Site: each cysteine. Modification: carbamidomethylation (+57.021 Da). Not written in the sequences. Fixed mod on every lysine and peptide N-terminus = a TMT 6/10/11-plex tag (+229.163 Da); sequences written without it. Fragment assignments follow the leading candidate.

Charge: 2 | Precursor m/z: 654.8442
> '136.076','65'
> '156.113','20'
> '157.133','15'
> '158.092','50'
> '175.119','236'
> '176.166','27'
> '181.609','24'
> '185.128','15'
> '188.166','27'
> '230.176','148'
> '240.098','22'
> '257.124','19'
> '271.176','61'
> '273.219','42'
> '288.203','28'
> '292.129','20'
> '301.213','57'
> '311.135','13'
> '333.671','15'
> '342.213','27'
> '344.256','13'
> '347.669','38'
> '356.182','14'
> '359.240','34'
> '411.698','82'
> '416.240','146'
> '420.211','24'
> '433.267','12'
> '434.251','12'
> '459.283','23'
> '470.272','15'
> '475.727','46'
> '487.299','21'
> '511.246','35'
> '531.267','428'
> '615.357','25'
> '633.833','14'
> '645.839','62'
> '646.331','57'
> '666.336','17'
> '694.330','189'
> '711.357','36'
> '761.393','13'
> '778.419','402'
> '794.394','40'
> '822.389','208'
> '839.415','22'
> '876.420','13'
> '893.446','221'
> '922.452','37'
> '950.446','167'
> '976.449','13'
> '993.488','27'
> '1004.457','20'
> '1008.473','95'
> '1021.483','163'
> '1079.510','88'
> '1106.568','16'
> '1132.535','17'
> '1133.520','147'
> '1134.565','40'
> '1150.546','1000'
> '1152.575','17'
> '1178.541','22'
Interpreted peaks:
Y immonium 136.076
internal AL-CO 157.133
y(1)-NH3 158.092
y(1) 175.119
internal AL 185.128
internal QQ 257.124
y(2)-NH3 271.176
y(2) 288.203
internal YQ 292.129
y(3)-NH3 342.213
y(3) 359.240
y(4)-NH3 470.272
y(4) 487.299
y(5) 615.357
prec-H2O(2+) 645.839
prec-NH3(2+) 646.331
b(4) 694.330
y(6)-NH3 761.393
y(6) 778.419
b(5) 822.389
y(7)-NH3 876.420
y(7) 893.446
a(6) 922.452
b(6) 950.446
a(7) 993.488
b(7)-NH3 1004.457
y(8) 1008.473
b(7) 1021.483
a(8) 1106.568
b(8) 1134.565
Matches:
#1 ADDYQQALR: 99%
PTMs: only the fixed ones; Monoisotopic mass: 1307.6673 Da; Error: +5.0 ppm; Bonds covered: 8 of 8; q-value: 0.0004; Protein match: 6-phosphogluconate dehydrogenase, decarboxylating (gnd, P00350); Location: 397-405; Organism: Escherichia coli; Neutral mass: 1307.674 Da; Termini: one end was not made by the enzyme; Residues the ladder does not order: none

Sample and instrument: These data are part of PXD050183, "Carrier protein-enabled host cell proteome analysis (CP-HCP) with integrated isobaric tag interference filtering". Organism of origin: Escherichia coli. Recorded for this sample: strain: DH5-alpha; material: cell lysate digest; medium: LB broth. The proteins were cleaved with trypsin. Acquisition details: instrument Orbitrap Fusion, fragmentation HCD.